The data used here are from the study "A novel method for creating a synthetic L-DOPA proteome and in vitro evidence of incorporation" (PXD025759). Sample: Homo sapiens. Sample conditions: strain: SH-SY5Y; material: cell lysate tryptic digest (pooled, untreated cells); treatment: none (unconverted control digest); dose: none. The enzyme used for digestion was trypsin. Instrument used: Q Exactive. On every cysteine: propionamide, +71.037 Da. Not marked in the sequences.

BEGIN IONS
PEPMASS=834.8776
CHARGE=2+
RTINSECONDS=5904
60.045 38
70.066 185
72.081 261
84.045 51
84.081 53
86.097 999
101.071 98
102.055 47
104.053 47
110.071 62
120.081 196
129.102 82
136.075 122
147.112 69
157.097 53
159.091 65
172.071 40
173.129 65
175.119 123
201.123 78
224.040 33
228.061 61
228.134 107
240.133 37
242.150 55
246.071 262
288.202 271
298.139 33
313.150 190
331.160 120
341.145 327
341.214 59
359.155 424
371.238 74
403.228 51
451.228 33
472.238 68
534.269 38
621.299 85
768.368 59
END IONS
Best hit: (+43.01)-DSLLQDGEFSMDLR (fairly confident, 90%)
Modified residues: carbamylation on the N-terminus | Formula: C69H109N19O27S | Theoretical neutral mass: 1667.7461 Da | Precursor error: -3.3 ppm | Protein match: Profilin-1 (PFN1, P07737) | Location: 76-89 | Taxon: Homo sapiens | Observed mass: 1667.741 Da
Labelled peaks:
y1 175.119
y2 288.202
y3 403.228
y4 534.269
y5 621.299
y6 768.368
b2 246.071
b3 359.155
b4 472.238
b2-H2O 228.061
b3-H2O 341.145
a3 331.160
int SL-CO 173.129
int SL 201.123
int LQ 242.150
Imm-S 60.045
Imm-E-H2O 84.045
Imm-L/I 86.097
Imm-Q 101.071
Imm-E 102.055
Imm-M 104.053
Imm-F 120.081